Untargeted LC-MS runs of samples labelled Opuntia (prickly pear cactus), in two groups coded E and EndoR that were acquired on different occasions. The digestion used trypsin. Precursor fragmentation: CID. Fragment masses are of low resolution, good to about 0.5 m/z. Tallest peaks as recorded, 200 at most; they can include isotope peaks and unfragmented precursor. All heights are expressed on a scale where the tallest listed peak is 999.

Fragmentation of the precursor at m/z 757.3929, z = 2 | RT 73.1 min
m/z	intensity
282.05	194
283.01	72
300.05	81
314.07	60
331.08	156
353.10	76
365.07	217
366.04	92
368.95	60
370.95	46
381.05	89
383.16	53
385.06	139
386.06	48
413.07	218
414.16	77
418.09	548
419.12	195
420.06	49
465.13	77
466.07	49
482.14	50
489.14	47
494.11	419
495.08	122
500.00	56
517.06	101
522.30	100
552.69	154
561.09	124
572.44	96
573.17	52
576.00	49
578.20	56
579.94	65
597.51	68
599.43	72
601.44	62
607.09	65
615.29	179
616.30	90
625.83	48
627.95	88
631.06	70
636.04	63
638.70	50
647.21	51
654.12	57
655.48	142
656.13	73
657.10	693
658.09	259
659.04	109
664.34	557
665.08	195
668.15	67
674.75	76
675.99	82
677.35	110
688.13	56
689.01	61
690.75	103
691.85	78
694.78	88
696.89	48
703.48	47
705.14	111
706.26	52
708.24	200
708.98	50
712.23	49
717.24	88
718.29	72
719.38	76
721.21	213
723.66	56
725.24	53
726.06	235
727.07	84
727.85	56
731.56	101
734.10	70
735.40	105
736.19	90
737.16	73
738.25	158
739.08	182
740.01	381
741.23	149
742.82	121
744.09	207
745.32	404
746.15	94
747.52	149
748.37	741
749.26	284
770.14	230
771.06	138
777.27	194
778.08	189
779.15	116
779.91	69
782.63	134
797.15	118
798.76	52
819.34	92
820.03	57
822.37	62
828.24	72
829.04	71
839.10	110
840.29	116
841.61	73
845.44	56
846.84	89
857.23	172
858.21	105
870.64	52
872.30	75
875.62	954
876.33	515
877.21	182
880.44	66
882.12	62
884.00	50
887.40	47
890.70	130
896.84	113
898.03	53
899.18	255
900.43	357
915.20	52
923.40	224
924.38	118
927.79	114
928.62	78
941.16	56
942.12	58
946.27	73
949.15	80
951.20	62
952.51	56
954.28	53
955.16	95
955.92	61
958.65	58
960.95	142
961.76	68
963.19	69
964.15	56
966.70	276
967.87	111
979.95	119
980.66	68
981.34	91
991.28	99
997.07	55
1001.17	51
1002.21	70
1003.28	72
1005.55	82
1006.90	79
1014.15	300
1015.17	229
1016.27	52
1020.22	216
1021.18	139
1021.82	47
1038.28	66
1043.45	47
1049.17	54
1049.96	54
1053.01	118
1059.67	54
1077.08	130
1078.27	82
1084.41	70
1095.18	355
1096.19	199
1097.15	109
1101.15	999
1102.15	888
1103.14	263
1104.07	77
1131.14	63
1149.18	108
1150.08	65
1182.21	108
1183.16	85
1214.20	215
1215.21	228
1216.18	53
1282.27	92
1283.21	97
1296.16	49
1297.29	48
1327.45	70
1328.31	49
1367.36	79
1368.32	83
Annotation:
y3 +FAK	365.07
y4 +E	494.11
y5 +Y	657.10
y6 +L	770.14
y7 +E	899.18
y8 +D	1014.15
y9 +S	1101.15
y11 +LL	1327.45
y11(2+)	664.34
b3 +VSL	300.05
b4 +L	413.07
b5 +S	500.00
b7 +DE	744.09
b8 +L	857.23
b9 +Y	1020.22
b12 +EFA	1367.36
b5-18	482.14
a4	385.06
p-18(2+)	748.37
b4 isotope	414.16
y4 isotope	495.08
y5 isotope	658.09
y6 isotope	771.06
b8 isotope	858.21
y8 isotope	1015.17
b9 isotope	1021.18
y11 isotope	1328.31
b12 isotope	1368.32
Peptide: VSLLSDELYEFAK (0.99)
Elemental formula: C70H108N14O23
Intensity explained: 26%
Bond coverage: 10 of 12
Neutral mass: 1512.771 Da
Stretches of unproven order: V1-S2, F11-A12